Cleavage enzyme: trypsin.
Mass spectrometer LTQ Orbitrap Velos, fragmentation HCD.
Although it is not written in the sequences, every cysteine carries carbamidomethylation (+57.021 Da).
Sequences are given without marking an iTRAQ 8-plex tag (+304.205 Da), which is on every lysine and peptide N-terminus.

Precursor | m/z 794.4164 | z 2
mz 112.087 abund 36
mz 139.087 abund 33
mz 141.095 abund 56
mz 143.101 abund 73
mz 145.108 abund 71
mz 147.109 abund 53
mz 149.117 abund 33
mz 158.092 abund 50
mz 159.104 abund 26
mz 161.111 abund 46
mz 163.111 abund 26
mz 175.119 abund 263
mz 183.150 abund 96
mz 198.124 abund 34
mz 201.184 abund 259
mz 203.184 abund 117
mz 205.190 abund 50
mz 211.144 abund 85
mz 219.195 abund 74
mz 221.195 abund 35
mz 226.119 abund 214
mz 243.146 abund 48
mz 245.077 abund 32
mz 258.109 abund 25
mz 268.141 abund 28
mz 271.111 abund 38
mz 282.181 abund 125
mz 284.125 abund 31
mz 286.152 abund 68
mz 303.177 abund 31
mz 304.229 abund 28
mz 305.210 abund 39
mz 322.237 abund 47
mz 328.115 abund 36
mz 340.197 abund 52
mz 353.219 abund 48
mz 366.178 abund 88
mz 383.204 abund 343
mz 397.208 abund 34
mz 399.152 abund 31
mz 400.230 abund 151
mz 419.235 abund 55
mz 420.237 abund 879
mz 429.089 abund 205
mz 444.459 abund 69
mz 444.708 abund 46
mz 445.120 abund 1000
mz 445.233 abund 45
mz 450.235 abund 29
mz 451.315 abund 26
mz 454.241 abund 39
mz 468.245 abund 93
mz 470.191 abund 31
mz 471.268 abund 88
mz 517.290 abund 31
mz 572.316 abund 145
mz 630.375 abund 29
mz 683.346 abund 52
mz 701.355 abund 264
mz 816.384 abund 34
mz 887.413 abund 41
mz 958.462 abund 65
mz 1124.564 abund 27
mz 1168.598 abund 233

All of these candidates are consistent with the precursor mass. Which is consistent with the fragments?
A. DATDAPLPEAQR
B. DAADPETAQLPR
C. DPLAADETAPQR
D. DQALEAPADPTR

Best fit: C

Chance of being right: 99%
Peak labels: 175.119 -> y1 | 303.177 -> y2 | 400.230 -> y3 | 471.268 -> y4 | 572.316 -> y5 | 701.355 -> y6 | 816.384 -> y7 | 887.413 -> y8 | 958.462 -> y9 | 1168.598 -> y11 | 420.237 -> b1 | 517.290 -> b2 | 630.375 -> b3 | 158.092 -> y1-NH3 | 286.152 -> y2-NH3 | 383.204 -> y3-NH3 | 454.241 -> y4-NH3 | 683.346 -> y6-H2O | 183.150 -> internal PL-CO | 198.124 -> internal PQ-CO | 211.144 -> internal PL | 226.119 -> internal PQ | 245.077 -> internal DE | 258.109 -> internal AAD | 282.181 -> internal PLA | 353.219 -> internal PLAA | 468.245 -> internal PLAAD | 112.087 -> imm(R-NH3) | 305.210 -> cleaved tag